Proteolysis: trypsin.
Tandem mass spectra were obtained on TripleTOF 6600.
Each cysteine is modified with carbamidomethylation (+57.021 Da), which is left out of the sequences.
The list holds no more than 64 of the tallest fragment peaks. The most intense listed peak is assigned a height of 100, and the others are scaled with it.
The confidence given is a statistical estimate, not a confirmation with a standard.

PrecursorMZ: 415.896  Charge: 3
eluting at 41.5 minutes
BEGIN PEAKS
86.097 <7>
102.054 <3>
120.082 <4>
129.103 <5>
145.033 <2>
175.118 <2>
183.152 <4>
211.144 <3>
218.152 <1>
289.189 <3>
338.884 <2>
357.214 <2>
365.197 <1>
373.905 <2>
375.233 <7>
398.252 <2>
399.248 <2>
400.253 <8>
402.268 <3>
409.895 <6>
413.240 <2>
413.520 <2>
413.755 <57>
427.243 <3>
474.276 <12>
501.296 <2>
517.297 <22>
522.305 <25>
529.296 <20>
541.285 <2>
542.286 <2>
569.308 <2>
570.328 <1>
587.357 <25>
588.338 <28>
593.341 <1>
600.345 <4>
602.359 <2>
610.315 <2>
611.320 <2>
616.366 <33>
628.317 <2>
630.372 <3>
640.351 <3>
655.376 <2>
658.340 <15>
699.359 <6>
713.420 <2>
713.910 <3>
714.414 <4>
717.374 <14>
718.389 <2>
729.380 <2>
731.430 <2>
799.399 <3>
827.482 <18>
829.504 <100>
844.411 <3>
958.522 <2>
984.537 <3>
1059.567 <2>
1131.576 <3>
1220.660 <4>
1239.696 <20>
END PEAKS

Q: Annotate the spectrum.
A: 218.152 = y(2), 289.189 = y(3), 402.268 = y(4), 517.297 = y(5), 588.338 = y(6), 717.374 = y(7), 400.253 = b(4), 529.296 = b(5), 658.340 = b(6), 729.380 = b(7), 365.197 = b(7)(2+), 844.411 = b(8), 129.103 = y(1)-H2O, 570.328 = y(6)-H2O, 699.359 = y(7)-H2O, 541.285 = b(11)-H2O(2+), 409.895 = p-H2O(3+), 86.097 = Imm-L/I, 102.054 = Imm-E

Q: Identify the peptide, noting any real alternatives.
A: KASLEEADLAAK
Chance of being right: 99%
Other candidates: none close

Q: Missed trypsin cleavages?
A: Total missed: 1 (after K1).

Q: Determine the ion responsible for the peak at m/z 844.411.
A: m/z 844.411 is b(8): the first 8 residues (KASLEEAD), charge 1+.

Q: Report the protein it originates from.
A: Phenylalanine--tRNA ligase alpha subunit (pheS, C3JZN3), residues 75 to 86.

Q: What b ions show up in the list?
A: b4, b5, b6, b7 and b8.